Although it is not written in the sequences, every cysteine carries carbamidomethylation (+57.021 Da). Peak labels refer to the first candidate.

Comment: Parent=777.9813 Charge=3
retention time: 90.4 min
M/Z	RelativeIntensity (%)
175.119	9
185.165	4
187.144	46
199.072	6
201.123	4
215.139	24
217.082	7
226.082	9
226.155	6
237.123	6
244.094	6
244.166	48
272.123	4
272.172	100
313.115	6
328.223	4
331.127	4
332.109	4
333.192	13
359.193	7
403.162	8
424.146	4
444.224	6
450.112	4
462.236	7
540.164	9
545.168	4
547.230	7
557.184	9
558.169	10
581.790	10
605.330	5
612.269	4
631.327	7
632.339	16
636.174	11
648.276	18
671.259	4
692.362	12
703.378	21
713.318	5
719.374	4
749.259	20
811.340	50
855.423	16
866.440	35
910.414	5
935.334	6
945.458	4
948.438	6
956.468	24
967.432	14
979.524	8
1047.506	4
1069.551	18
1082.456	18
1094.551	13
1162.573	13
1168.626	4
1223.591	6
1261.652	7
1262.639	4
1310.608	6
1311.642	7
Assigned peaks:
175.119  y1 +R
272.172  y2 +P
547.230  y4 +CD
648.276  y5 +T
811.340  y6 +Y
910.414  y7 +V
967.432  y8 +G
1082.456  y9 +D
636.174  b5
749.259  b6 +I
935.334  b7 +W
272.123  internal-VDG
403.162  internal-CEI
450.112  internal-CCE
Putative peptide: ADCCEIWTDVDGVYTCDPR
Probability: 99%
Calculated mass: 2330.9242 Da; Explained intensity: 35%; Bond coverage: 11 of 18; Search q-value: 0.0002; Source protein: Bifunctional aspartokinase/homoserine dehydrogenase 1 (thrA, P00561); Location: 220-238; Measured neutral mass: 2330.922 Da; Order not fixed by the main ion series: A1-E5, T8-V10, C16-D17

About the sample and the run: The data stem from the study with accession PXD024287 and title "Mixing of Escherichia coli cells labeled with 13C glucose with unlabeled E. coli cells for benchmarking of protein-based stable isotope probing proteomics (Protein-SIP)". Biological source: Escherichia coli. Recorded for this sample: strain: K-12; material: cell pellet; medium: M9 minimal medium with glucose. Proteolysis: trypsin. Instrument = Q Exactive Plus; fragmentation = HCD.